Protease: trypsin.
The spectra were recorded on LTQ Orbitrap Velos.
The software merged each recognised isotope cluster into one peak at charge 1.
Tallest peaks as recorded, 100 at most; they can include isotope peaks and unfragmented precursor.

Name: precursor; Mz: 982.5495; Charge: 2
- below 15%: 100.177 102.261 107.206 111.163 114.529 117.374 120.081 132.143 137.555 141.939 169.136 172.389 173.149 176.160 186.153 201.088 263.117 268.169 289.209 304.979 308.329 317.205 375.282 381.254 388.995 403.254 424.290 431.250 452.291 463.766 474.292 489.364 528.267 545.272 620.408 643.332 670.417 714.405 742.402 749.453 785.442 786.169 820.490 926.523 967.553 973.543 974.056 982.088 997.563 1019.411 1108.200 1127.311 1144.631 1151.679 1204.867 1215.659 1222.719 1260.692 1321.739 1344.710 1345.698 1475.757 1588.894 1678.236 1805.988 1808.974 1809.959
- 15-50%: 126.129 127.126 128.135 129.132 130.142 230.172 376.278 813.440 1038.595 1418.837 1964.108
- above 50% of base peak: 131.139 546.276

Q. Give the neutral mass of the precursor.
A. The value is 1963.084 Da, the product of (m/z − 1.00728) and 2.

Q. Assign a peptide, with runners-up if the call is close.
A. [TMT6plex]-SNDPVALAFAEMLK[TMT6plex]
Assignment confidence: confident

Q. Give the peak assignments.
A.
imm F 120.08
reporter ion 126.13
reporter ion 127.13
reporter ion 128.14
reporter ion 129.13
reporter ion 130.14
reporter ion 131.14
reporter ion 13C 132.14
AE internal 201.09
cleaved tag 230.17
PVA internal 268.17
a1 289.21
b1 317.21
y1 376.28
PVAL internal 381.25
a2 403.25
b2 431.25
PVALA internal 452.29
y2 489.36
b3-H2O 528.27
b3 546.28
y3 620.41
b4 643.33
a5 714.41
b5 742.40
y4 749.45
a6 785.44
b6 813.44
y5 820.49
b7 926.52
y6 967.55
precursor-H2O^2 973.54
precursor-NH3^2 974.06
b8 997.56
y7 1038.60
b9 1144.63
y8 1151.68
b10 1215.66
y9 1222.72
b11 1344.71
y11 1418.84
b12 1475.76
precursor 1964.11

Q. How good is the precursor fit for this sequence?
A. The deviation from the calculated m/z of 982.5500 is -0.5 ppm.

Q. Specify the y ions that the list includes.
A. y1, y2, y3, y4, y5, y6, y7, y8, y9 and y11.

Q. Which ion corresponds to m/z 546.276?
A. For m/z 546.276, the assignment is b3: the first 3 residues (SND), charge 1+.

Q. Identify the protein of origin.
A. Tropomodulin-2 (Tmod2, Q9JKK7), residues 238 to 251.